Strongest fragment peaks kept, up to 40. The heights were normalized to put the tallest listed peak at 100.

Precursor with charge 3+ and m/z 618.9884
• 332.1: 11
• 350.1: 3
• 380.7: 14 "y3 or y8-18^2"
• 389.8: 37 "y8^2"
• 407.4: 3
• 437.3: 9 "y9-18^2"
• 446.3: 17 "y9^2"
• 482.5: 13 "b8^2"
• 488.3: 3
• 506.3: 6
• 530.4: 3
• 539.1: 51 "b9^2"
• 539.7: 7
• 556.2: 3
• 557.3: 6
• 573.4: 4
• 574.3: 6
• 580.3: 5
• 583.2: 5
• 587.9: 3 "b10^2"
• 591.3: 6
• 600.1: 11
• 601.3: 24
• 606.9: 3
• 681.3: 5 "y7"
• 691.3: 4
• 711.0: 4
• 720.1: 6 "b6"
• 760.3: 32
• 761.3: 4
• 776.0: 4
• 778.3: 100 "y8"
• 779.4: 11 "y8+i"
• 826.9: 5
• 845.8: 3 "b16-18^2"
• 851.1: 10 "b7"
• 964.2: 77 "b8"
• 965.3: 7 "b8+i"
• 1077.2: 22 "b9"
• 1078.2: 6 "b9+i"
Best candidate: LAMQEFMILPTGAASFK - confident
Formula: C85H135N19O23S2
Calculated monoisotopic mass: 1853.9420 Da
Mass error: +0.8 ppm
Cleavages seen: 5 of 16
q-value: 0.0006
Observed mass: 1853.943 Da

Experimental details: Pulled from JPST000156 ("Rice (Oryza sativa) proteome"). Source species: Oryza sativa. Sample details: material: undifferentiated cultured cells; extract: tryptic digest. Protease: trypsin. Instrument used: LTQ Orbitrap. Fragment masses are of low resolution, good to about 0.5 m/z.